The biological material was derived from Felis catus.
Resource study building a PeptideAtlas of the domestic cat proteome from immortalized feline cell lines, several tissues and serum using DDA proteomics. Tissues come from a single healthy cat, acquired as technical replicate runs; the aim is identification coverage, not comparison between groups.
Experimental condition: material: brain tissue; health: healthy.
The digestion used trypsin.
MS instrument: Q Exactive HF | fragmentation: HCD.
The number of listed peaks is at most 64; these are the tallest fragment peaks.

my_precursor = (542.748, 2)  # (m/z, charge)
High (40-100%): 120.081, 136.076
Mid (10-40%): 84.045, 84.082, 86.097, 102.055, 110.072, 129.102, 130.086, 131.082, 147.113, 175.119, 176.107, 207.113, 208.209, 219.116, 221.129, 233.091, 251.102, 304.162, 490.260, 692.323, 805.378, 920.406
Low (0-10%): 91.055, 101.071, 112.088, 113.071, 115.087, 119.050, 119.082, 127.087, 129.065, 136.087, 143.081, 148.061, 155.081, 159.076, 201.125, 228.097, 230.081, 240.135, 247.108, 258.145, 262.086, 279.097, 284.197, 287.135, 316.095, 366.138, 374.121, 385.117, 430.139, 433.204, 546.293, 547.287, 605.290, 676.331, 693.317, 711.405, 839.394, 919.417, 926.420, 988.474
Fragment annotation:
* 175.119 = y1+ +R
* 304.162 = y2+ +E
* 490.260 = y4+ +SV
* 605.290 = y5+ +D
* 692.323 = y6+ +S
* 839.394 = y7+ +F
* 926.420 = y8+ +S
* 159.076 = b2+ +AS
* 287.135 = y2-NH3+
* 228.097 = b3-H2O+
* 131.082 = a2+
* 84.045 = Imm-E-H2O
* 102.055 = Imm-E
* 112.088 = Imm-R-NH3
* 120.081 = Imm-F
Best hit: ASSFSDSVER, 99%
Theoretical neutral mass: 1083.4833 Da; Intensity explained: 34%; Bond coverage: 7 of 9; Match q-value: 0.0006; Source protein: Oxysterol-binding protein (OSBPL1A, A0ABI7WE52); Position in protein: 593-602; Observed mass: 1083.481 Da; Stretches of unproven order: A1-S2, S7-V8